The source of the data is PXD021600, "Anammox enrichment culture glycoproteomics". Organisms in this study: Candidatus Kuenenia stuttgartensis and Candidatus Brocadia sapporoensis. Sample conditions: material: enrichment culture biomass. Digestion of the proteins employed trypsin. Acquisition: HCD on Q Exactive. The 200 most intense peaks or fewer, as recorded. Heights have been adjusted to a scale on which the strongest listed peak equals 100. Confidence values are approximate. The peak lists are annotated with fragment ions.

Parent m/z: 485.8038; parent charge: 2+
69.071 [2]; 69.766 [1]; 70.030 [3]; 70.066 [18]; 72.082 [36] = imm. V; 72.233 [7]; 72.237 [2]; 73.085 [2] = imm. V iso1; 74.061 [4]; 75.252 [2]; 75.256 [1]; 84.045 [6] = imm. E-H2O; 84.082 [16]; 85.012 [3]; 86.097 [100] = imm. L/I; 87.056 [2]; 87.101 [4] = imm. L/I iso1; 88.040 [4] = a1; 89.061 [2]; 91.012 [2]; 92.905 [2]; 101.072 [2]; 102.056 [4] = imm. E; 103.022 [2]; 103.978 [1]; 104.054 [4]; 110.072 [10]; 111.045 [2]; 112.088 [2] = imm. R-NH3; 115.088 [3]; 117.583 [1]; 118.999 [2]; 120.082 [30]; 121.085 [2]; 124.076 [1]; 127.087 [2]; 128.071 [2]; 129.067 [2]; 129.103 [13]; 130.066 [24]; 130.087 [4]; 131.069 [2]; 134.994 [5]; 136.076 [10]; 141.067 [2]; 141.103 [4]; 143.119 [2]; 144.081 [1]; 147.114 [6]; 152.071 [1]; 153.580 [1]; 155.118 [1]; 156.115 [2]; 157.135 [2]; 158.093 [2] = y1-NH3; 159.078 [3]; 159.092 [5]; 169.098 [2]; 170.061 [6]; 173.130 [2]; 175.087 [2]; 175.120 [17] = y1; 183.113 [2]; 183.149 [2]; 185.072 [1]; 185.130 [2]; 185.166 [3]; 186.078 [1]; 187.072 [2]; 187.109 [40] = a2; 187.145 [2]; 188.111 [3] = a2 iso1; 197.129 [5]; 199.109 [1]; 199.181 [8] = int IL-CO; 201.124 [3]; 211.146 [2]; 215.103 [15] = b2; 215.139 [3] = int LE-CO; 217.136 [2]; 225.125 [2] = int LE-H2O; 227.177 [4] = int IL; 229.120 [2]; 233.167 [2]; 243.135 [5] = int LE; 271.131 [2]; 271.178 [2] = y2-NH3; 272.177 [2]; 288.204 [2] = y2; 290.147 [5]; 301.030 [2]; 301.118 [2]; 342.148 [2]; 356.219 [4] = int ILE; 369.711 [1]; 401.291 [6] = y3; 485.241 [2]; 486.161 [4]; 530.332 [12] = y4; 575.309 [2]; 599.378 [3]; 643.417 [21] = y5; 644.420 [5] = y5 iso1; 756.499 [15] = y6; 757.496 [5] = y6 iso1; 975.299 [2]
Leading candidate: DVILELLR
Match confidence: very high
Theoretical neutral mass: 969.5859 Da | Mass error: +7.4 ppm | Bonds covered: 6 of 7 | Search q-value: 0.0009 | Observed mass: 969.593 Da